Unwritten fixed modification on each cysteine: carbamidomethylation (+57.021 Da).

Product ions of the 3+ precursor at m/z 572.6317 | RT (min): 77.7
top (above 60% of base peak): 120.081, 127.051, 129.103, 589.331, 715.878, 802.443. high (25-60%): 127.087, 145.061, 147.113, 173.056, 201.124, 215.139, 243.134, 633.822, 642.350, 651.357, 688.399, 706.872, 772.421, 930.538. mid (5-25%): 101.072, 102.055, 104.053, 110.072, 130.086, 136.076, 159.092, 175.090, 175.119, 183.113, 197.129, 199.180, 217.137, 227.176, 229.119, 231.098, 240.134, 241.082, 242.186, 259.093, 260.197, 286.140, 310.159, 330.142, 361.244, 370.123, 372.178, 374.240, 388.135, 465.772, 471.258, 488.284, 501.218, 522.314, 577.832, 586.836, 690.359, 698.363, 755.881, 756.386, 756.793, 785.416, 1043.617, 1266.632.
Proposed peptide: [+43.0058]-ELEEELKNVTNNLK, 99%
Mods: carbamylation on the N-terminus | Elemental formula: C72H122N20O28 | Theoretical neutral mass: 1714.8737 Da | Precursor mass error: -0.3 ppm | Cleavages seen: 13 of 13 | Source protein: Tropomyosin alpha-3 chain (TPM3, P06753) | Protein's organism: Homo sapiens | Neutral mass: 1714.873 Da | Residues the ladder does not order: none
Peak labels:
147.113,y1
260.197,y2
374.240,y3
488.284,y4
589.331,y5
688.399,y6
802.443,y7
930.538,y8
465.772,y8++
1043.617,y9
522.314,y9++
586.836,y10++
651.357,y11++
715.878,y12++
772.421,y13++
173.056,b1
286.140,b2
129.103,y1-H2O
130.086,y1-NH3
242.186,y2-H2O
471.258,y4-NH3
785.416,y7-NH3
577.832,y10-H2O++
642.350,y11-H2O++
706.872,y12-H2O++
145.061,a1
183.113,VT-H2O internal
201.124,VT internal
215.139,LE-CO internal
231.098,EE-CO internal
241.082,EE-H2O internal
243.134,LE internal
259.093,EE internal
330.142,TNN internal
370.123,EEE-H2O internal
372.178,LEE internal
388.135,EEE internal
501.218,LEEE internal
102.055,imm(E)

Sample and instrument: Taxonomy: Homo sapiens. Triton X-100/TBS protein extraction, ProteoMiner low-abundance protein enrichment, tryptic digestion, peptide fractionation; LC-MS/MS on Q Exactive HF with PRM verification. Recorded for this sample: material: kidney tissue; method: LC-MS/MS, Q Exactive HF. Fragmentation by HCD.